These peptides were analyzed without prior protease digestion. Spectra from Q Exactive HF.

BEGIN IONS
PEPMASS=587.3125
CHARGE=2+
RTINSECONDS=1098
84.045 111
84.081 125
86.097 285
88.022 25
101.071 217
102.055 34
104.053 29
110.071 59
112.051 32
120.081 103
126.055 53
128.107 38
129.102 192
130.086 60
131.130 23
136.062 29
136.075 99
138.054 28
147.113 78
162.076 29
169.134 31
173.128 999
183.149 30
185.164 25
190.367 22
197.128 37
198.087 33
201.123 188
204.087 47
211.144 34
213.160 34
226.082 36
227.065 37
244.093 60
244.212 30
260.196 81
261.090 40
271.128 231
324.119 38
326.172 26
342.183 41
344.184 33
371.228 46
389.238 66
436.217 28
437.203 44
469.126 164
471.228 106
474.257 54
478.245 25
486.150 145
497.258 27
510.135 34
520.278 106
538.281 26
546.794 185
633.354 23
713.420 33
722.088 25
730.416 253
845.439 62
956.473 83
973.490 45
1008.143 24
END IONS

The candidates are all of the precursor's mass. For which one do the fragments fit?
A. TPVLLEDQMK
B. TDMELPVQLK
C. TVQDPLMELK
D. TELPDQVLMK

Answer C: TVQDPLMELK. b and y ions matched to peaks: 1 for A, 2 for B, 9 for C and 2 for D.

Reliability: very strong, 99%
Peaks accounted for: 84.045 = immonium E-H2O, 84.081 = immonium K-NH3, 86.097 = immonium L/I, 101.071 = immonium Q, 102.055 = immonium E, 104.053 = immonium M, 129.102 = y(1)-H2O, 130.086 = y(1)-NH3, 147.113 = y(1), 173.128 = a(2), 183.149 = int(PL-CO), 201.123 = b(2), 211.144 = int(PL), 244.093 = int(QD), 260.196 = y(2), 261.090 = int(ME), 326.172 = int(DPL), 342.183 = int(PLM), 371.228 = y(3)-H2O, 389.238 = y(3), 471.228 = int(PLME), 478.245 = y(8)-H2O^2, 520.278 = y(4), 633.354 = y(5), 730.416 = y(6), 845.439 = y(7), 956.473 = y(8)-NH3, 973.490 = y(8)